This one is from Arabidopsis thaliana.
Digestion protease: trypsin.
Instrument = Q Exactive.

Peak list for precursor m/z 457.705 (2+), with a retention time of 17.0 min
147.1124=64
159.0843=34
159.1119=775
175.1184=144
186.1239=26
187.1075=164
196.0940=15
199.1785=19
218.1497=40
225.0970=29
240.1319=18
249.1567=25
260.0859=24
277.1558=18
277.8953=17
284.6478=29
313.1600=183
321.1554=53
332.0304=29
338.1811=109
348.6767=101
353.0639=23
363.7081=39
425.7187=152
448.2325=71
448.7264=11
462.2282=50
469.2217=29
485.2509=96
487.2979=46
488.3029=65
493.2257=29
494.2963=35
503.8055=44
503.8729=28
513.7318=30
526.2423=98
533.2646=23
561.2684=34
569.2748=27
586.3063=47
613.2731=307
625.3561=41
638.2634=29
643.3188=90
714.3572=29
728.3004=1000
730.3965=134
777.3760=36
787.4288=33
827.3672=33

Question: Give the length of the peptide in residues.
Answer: It has 8 residues.

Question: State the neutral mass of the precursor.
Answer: From (m/z − 1.00728) × 2 we get 913.395 Da.

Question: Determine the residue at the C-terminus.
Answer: Arginine, written R.

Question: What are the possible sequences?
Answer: SVDSGMYR [confident, 99%]

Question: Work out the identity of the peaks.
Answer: 728.3004 -> y6, 159.1119 -> a2, 613.2731 -> y5, 187.1075 -> b2, 175.1184 -> y1, 338.1811 -> y2, 526.2423 -> y4, 321.1554 -> y2-NH3, 827.3672 -> y7, 469.2217 -> y3, 260.0859 -> internal DSG

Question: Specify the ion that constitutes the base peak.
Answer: Ion y6 is the peak at m/z 728.3004: the last 6 residues (DSGMYR), charge 1+.